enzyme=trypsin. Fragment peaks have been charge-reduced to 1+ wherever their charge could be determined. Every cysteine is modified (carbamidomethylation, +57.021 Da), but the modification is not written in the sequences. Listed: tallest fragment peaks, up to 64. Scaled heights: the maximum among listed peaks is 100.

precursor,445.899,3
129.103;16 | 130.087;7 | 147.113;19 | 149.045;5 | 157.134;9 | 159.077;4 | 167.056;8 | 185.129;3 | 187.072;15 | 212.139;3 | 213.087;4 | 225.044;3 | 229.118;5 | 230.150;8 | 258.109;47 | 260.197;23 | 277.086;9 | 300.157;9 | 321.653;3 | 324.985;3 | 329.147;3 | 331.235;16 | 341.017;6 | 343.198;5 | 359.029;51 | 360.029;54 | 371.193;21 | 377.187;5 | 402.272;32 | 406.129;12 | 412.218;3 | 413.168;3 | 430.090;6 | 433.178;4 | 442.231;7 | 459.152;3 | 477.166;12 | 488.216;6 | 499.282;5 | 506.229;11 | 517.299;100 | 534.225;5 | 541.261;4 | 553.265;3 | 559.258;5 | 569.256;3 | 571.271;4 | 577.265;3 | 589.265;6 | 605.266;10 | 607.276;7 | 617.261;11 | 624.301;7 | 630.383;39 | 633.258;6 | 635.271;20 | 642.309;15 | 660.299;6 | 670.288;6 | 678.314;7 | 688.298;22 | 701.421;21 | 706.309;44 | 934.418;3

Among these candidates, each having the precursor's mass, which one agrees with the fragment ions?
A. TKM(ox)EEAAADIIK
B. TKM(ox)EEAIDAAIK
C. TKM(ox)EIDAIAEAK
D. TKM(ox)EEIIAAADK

Candidate B. Matched ions (b and y): 9 for A, 13 for B, 4 for C and 6 for D.

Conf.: very high, 99%
Matched peaks:
517.30 → y5
258.11 → int(DAA)
706.31 → b6
630.38 → y6
402.27 → y4
260.20 → y2
688.30 → b6-H2O
371.19 → int(AIDA)
701.42 → y7
635.27 → b5
147.11 → y1
129.10 → y1-H2O
331.24 → y3
187.07 → int(DA)
642.31 → b6-CH4SO
406.13 → int(M(ox)EE)
477.17 → int(M(ox)EEA)
617.26 → b5-H2O
506.23 → b4
277.09 → int(M(ox)E)
300.16 → int(AID)
157.13 → int(AI-CO)
230.15 → b2
678.31 → a6
442.23 → b4-CH4SO
607.28 → a5
130.09 → y1-NH3
488.22 → b4-H2O
377.19 → b3
534.23 → int(KM(ox)EE)
229.12 → int(ID)
159.08 → int(DA-CO)
571.27 → b5-CH4SO
212.14 → b2-H2O
185.13 → int(AI)
934.42 → b8
412.22 → y11+++